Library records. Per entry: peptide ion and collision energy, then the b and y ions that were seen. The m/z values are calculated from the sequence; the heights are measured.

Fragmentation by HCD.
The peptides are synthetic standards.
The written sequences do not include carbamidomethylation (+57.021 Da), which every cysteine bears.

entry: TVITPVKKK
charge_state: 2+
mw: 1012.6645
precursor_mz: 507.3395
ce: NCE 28
mz: [147.113, 201.123, 275.208, 407.281, 739.471, 813.556]
int: [1627, 3982, 1357, 2793, 211, 10000]
ion: ["y1", "b2", "y2", "y7 2+", "b7", "y7"]

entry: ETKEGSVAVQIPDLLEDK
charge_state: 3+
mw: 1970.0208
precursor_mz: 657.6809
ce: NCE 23
mz: [147.113, 262.140, 401.701, 415.219, 451.235, 471.761, 515.264, 535.790, 571.806, 585.324, 617.350, 731.357, 732.377, 802.394, 829.430, 901.463, 912.965, 942.514, 1029.521, 1070.573, 1142.605]
int: [146, 140, 560, 2815, 859, 581, 2825, 413, 1354, 211, 165, 190, 531, 1161, 10000, 1044, 182, 1976, 1827, 1377, 559]
ion: ["y1", "y2", "b8 2+", "y7 2+", "b9 2+", "y8 2+", "b10 2+", "y9 2+", "b11 2+", "y10 2+", "y5", "b7", "y6", "b8", "y7", "b9", "b17 2+", "y8", "b10", "y9", "b11"]

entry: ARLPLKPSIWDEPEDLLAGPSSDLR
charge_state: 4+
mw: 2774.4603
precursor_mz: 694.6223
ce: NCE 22
mz: [175.119, 228.146, 288.203, 337.677, 340.234, 341.230, 366.188, 401.706, 403.230, 458.248, 488.819, 490.262, 501.949, 514.790, 544.963, 551.366, 577.294, 581.858, 583.305, 621.000, 639.372, 658.695, 674.347, 679.461, 682.374, 685.352, 701.381, 703.893, 731.368, 802.405, 816.941, 874.454, 915.489, 930.996, 987.538, 1023.057, 1051.568, 1277.736]
int: [96, 405, 830, 5986, 248, 265, 2825, 2207, 217, 1004, 218, 414, 50, 132, 243, 261, 651, 180, 2479, 3645, 228, 4438, 7632, 120, 2676, 138, 864, 1799, 9590, 6240, 476, 7212, 702, 10000, 1842, 984, 1166, 47]
ion: ["y1", "b2", "y2", "y6 2+", "b6 2+", "b3", "y7 2+", "y8 2+", "y3", "y9 2+", "b9 2+", "y4", "b13 3+", "y10 2+", "b14 3+", "b5", "y5", "b10 2+", "b15 3+", "b16 3+", "b11 2+", "b17 3+", "y6", "b6", "b18 3+", "y13 2+", "b19 3+", "b12 2+", "y7", "y8", "b14 2+", "b15 2+", "y9", "b16 2+", "b17 2+", "b18 2+", "b19 2+", "b11"]

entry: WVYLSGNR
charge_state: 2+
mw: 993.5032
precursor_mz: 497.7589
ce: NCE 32
mz: [175.119, 286.155, 289.162, 346.183, 433.215, 449.218, 546.299, 649.334, 709.363, 808.431]
int: [702, 1937, 64, 539, 2357, 374, 2563, 99, 10000, 1749]
ion: ["y1", "b2", "y2", "y3", "y4", "b3", "y5", "b5", "y6", "y7"]

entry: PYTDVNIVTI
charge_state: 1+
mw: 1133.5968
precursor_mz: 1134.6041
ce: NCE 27
mz: [233.150, 261.123, 332.218, 362.171, 477.198, 576.266, 690.309, 803.393, 902.462, 1003.509]
int: [127, 900, 167, 1234, 5674, 4519, 6709, 10000, 3994, 1421]
ion: ["y2", "b2", "y3", "b3", "b4", "b5", "b6", "b7", "b8", "b9"]